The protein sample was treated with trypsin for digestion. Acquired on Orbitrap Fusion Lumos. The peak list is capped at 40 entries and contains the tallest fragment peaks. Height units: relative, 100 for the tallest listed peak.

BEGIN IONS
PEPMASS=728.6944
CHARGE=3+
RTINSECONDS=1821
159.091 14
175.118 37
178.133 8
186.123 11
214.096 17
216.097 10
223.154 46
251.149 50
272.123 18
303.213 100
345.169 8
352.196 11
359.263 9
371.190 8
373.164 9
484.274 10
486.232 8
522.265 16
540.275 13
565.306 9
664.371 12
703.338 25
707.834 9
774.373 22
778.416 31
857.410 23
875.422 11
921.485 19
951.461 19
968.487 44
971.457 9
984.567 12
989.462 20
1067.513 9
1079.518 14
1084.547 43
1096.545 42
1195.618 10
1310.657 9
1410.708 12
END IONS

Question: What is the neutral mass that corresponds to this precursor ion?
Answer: 2183.061 Da, found by subtracting 1.00728 from the m/z and multiplying the difference by 3.

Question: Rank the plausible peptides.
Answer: HLTSTYATNVQW(+3.99)NVFDKR (confidence 90%)

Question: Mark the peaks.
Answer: 175.118 y1, 303.213 y2, 565.306 y4, 664.371 y5, 778.416 y6, 968.487 y7, 1096.545 y8, 1195.618 y9, 1410.708 y11, 251.149 b2, 352.196 b3, 540.275 b5, 703.338 b6, 774.373 b7, 875.422 b8, 989.462 b9, 951.461 y7-NH3, 1079.518 y8-NH3, 522.265 b5-H2O, 857.410 b8-H2O, 971.457 b9-H2O, 486.232 b9-H2O^2, 223.154 a2, 216.097 internal-TN, 159.091 W immonium